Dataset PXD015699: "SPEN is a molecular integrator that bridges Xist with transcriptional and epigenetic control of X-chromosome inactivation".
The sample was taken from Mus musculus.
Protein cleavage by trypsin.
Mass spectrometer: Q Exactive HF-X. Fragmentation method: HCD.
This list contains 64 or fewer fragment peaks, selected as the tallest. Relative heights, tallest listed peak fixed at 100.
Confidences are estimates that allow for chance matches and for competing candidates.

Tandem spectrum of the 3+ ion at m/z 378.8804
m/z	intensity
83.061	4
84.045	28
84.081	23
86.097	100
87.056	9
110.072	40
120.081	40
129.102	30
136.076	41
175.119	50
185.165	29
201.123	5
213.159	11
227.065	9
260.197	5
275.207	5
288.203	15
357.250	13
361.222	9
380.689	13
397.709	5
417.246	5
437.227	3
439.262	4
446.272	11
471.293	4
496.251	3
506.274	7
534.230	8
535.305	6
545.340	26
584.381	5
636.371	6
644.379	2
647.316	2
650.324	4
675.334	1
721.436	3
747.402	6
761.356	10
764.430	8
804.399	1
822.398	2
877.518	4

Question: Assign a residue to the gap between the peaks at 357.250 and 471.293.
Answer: Taking the difference yields 114.043, in agreement with asparagine (N), residue mass 114.043.

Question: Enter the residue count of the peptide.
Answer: Length: 10 residues.

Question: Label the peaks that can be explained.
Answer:
86.097 → imm(L/I)
110.072 → imm(H)
129.102 → y1-H2O
84.045 → imm(Q-NH3)
84.081 → imm(K-NH3)
357.250 → y3
380.689 → b7-H2O++
446.272 → y8++
761.356 → b7-NH3
87.056 → imm(N)
361.222 → y6++
227.065 → b2-NH3
534.230 → b5-NH3
260.197 → y2
584.381 → y5
471.293 → y4
721.436 → y6
647.316 → b6-NH3

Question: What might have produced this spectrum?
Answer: QDGLHLNPLK (99%)

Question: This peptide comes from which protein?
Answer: Protein CMSS1 (Cmss1, Q9CZT6), residues 219 to 228.

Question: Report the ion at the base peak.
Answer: At m/z 86.097 the ion is imm(L/I), which denotes the immonium ion of leucine or isoleucine.

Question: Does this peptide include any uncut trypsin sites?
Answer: Missed sites: 0.